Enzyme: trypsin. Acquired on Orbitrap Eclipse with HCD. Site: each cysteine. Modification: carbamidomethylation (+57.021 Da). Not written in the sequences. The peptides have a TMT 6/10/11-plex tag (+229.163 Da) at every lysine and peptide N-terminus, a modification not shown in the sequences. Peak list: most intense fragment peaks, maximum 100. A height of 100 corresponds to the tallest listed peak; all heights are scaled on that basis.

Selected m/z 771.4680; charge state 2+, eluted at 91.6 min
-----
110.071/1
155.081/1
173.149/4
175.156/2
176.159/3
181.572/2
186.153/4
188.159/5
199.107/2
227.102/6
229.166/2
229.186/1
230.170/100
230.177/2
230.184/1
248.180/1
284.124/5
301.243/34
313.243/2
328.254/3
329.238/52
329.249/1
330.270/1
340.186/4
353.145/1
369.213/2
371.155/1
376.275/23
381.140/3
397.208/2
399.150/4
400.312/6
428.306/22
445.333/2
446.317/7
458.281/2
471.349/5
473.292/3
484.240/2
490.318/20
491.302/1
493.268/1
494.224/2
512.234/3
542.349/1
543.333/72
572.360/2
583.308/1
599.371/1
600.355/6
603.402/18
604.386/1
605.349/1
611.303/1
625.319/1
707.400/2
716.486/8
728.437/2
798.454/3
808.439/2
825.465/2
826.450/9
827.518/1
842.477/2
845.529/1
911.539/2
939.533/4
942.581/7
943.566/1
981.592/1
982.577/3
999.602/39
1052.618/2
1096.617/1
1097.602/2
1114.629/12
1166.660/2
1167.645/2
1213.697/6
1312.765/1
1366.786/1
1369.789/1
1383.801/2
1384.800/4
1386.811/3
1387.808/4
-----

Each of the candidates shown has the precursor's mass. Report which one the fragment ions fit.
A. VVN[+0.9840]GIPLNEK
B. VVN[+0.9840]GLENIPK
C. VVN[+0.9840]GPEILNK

Answer: C
b and y ions with a match: 10 for A, 11 for B and 17 for C.

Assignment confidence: 99%
Fragment assignments:
376.28	y1
490.32	y2
603.40	y3
716.49	y4
845.53	y5
942.58	y6
999.60	y7
1114.63	y8
1213.70	y9
329.24	b1
428.31	b2
543.33	b3
600.36	b4
826.45	b6
939.53	b7
1052.62	b8
1166.66	b9
473.29	y2-NH3
827.52	y5-H2O
981.59	y7-H2O
982.58	y7-NH3
491.30	y7-H2O++
1096.62	y8-H2O
1097.60	y8-NH3
808.44	b6-H2O
301.24	a1
400.31	a2
572.36	a4
798.45	a6
911.54	a7
155.08	internal GP
199.11	internal PE-CO
227.10	internal PE
284.12	internal GPE
340.19	internal PEI
397.21	internal GPEI
399.15	internal N[+0.9840]GPE
230.17	intact tag